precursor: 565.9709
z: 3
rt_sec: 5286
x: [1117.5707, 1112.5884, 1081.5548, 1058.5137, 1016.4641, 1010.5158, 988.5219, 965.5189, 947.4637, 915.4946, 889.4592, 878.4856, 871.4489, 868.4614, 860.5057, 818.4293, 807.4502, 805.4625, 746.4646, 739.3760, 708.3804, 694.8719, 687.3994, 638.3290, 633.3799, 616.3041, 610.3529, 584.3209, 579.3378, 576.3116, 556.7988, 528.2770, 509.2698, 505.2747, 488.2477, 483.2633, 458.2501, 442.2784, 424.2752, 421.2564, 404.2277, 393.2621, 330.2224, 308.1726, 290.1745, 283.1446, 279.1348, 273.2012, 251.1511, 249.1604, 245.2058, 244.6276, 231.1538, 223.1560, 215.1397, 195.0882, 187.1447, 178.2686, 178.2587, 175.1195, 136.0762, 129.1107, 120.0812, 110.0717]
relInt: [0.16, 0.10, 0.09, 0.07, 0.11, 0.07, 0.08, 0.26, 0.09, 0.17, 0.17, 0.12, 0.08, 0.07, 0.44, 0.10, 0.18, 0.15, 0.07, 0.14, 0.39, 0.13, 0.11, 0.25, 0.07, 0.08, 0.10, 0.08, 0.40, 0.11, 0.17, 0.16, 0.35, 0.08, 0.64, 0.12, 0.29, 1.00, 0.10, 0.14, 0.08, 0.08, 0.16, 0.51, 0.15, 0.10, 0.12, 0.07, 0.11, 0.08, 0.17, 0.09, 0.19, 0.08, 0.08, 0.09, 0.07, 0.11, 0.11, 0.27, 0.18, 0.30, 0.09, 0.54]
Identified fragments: 175.1195: y1 +R, 442.2784: y4 +PAV, 579.3378: y5 +H, 290.1745: y5²⁺, 708.3804: y6 +E, 807.4502: y7 +V, 404.2277: y7²⁺, 878.4856: y8 +A, 965.5189: y9 +S, 483.2633: y9²⁺, 1112.5884: y10 +F, 556.7988: y10²⁺, 638.3290: y11²⁺ +Y, 694.8719: y12²⁺ +L, 509.2698: y13³⁺ +H, 528.2770: y14³⁺ +G, 308.1726: b3 +LGH, 421.2564: b4 +L, 584.3209: b5 +Y, 818.4293: b7 +FS, 889.4592: b8 +A, 988.5219: b9 +V, 1117.5707: b10 +E, 871.4489: b8-H2O, 393.2621: a4, 195.0882: int GH, 223.1560: int HL-CO, 251.1511: int HL, 110.0717: imm(H), 120.0812: imm(F), 136.0762: imm(Y)
Proposed peptide: LGHLYFSAVEHPAVR
Posterior probability: 99%
Mods: none | Theoretical neutral mass: 1694.8893 Da | Mass error: +0.9 ppm | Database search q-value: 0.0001 | Protein match: Cysteine desulfurase (nifSch, Q2K802) | Location: 69-83 | Precursor neutral mass: 1694.891 Da

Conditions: The sample material stems from Rhizobium etli CFN 42. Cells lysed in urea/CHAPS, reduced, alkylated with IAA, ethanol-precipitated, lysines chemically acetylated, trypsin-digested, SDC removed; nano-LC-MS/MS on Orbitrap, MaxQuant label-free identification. Sample conditions: strain: CFN42; material: free-living cells; setting: free-living culture; time: 6 h growth; medium: minimal medium with ammonium chloride and succinate. Peptides were generated by digestion with trypsin. The mass spectrometer used was LTQ, with HCD as the fragmentation method.